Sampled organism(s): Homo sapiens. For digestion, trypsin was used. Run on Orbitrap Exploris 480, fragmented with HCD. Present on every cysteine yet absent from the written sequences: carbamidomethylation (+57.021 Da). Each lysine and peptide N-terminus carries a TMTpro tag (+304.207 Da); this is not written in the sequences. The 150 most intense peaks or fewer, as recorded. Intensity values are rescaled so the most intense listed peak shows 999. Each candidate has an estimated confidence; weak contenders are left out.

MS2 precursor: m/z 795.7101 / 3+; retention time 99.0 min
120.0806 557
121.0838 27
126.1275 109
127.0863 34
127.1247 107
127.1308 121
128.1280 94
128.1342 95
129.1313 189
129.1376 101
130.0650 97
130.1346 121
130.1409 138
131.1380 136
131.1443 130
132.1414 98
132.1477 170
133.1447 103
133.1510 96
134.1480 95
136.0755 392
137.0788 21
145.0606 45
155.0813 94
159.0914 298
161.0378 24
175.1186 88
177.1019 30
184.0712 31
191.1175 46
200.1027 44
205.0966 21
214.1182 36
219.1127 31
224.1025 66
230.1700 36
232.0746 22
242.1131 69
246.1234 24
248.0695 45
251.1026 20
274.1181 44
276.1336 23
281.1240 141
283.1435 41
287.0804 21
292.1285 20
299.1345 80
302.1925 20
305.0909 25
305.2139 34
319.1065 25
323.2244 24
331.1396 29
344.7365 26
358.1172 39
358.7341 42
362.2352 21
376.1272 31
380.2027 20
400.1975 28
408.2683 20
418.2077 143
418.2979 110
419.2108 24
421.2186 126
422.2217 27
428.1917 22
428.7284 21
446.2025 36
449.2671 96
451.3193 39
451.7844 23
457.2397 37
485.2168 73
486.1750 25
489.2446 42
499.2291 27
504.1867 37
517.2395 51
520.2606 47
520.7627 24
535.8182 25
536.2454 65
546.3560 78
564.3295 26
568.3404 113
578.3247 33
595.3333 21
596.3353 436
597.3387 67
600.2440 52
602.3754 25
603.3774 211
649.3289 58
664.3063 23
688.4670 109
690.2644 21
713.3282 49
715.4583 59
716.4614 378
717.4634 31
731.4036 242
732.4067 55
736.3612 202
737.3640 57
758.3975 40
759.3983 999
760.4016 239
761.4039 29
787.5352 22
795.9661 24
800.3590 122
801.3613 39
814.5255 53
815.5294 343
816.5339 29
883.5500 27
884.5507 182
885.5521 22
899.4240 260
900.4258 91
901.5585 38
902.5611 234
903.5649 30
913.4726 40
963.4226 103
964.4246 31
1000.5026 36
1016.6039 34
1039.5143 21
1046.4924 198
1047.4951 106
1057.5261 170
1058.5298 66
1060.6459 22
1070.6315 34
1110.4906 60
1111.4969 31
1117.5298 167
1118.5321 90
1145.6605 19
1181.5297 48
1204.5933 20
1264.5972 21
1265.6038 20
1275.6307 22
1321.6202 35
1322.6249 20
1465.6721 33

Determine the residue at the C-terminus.
The residue is arginine (R).

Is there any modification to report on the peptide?
Yes, list oxidation on M17.

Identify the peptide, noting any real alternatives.
GSFYPGSGFAFYSLDYM(+15.99)R
Match confidence: 99%
Alternatives: nothing close

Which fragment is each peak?
120.0806 [immonium F]; 121.0838 [immonium F 13C]; 126.1275 [tag reporter]; 127.1247 [tag reporter]; 127.1308 [tag reporter]; 128.1280 [tag reporter]; 128.1342 [tag reporter]; 129.1313 [tag reporter]; 129.1376 [tag reporter]; 130.1346 [tag reporter]; 130.1409 [tag reporter]; 131.1380 [tag reporter]; 131.1443 [tag reporter]; 132.1414 [tag reporter]; 132.1477 [tag reporter]; 133.1447 [tag reporter]; 133.1510 [tag reporter]; 134.1480 [tag reporter]; 136.0755 [immonium Y]; 137.0788 [immonium Y 13C]; 175.1186 [y1]; 224.1025 [PGS-H2O internal]; 242.1131 [PGS internal]; 274.1181 [SGF-H2O internal]; 276.1336 [GFA internal]; 292.1285 [SGF internal]; 299.1345 [PGSG internal]; 305.2139 [intact tag]; 362.2352 [b1]; 421.2186 [y3-CH4SO]; 422.2217 [y3-CH4SO 13C]; 446.2025 [PGSGF internal]; 449.2671 [b2]; 485.2168 [y3]; 517.2395 [PGSGFA internal]; 536.2454 [y4-CH4SO]; 568.3404 [a3]; 578.3247 [b3-H2O]; 596.3353 [b3]; 597.3387 [b3 13C]; 600.2440 [y4]; 649.3289 [y5-CH4SO]; 713.3282 [y5]; 731.4036 [a4]; 732.4067 [a4 13C]; 736.3612 [y6-CH4SO]; 737.3640 [y6-CH4SO 13C]; 759.3983 [b4]; 760.4016 [b4 13C]; 761.4039 [b4 13C2]; 800.3590 [y6]; 801.3613 [y6 13C]; 899.4240 [y7-CH4SO]; 900.4258 [y7-CH4SO 13C]; 913.4726 [b6]; 963.4226 [y7]; 964.4246 [y7 13C]; 1000.5026 [b7]; 1039.5143 [b8-H2O]; 1046.4924 [y8-CH4SO]; 1047.4951 [y8-CH4SO 13C]; 1057.5261 [b8]; 1058.5298 [b8 13C]; 1110.4906 [y8]; 1111.4969 [y8 13C]; 1117.5298 [y9-CH4SO]; 1118.5321 [y9-CH4SO 13C]; 1181.5297 [y9]; 1204.5933 [b9]; 1264.5972 [y10-CH4SO]; 1265.6038 [y10-CH4SO 13C]; 1275.6307 [b10]; 1321.6202 [y11-CH4SO]; 1322.6249 [y11-CH4SO 13C]; 1465.6721 [y13-CH4SO]

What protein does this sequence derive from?
Growth arrest-specific protein 6 (GAS6, Q14393), residues 477 to 494.

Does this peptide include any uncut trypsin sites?
None were missed.

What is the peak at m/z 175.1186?
Assignment for m/z 175.1186: y1, i.e. the last residue (R), charge 1+.